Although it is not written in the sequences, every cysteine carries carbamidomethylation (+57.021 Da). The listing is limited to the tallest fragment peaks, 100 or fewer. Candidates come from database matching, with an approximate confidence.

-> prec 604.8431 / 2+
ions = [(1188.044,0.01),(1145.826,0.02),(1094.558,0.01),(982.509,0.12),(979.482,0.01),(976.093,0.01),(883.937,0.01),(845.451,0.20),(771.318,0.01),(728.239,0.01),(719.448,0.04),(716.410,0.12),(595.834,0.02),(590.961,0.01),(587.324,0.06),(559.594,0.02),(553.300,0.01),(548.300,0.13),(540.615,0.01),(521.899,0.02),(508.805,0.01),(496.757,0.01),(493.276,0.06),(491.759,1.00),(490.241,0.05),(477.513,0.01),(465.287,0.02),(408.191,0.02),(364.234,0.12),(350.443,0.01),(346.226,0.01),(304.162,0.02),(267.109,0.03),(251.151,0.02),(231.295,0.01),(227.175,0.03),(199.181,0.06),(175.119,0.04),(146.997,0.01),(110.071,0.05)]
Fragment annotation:
175.119 y1 +R
304.162 y2 +E
490.241 y3 +W
716.410 y5 +LL
845.451 y6 +E
982.509 y7 +H
491.759 y7++
548.300 y8++ +L
227.175 b2 +LL
364.234 b3 +H
493.276 b4 +E
719.448 b6 +LL
346.226 b3-H2O
199.181 a2
595.834 precursor-H2O++
251.151 internal LH
267.109 internal HE
110.071 immonium H
Sequence: LLHELLWER - 99%
Modified residues: none
Precursor mass error: +0.3 ppm
Bond coverage: 7 of 8
Observed mass: 1207.672 Da
Order not shown by the fragments: none

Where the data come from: Recorded for this sample: run type: standard. The peptide ions were fragmented by HCD. No biological sample was used; the peptides were synthesised.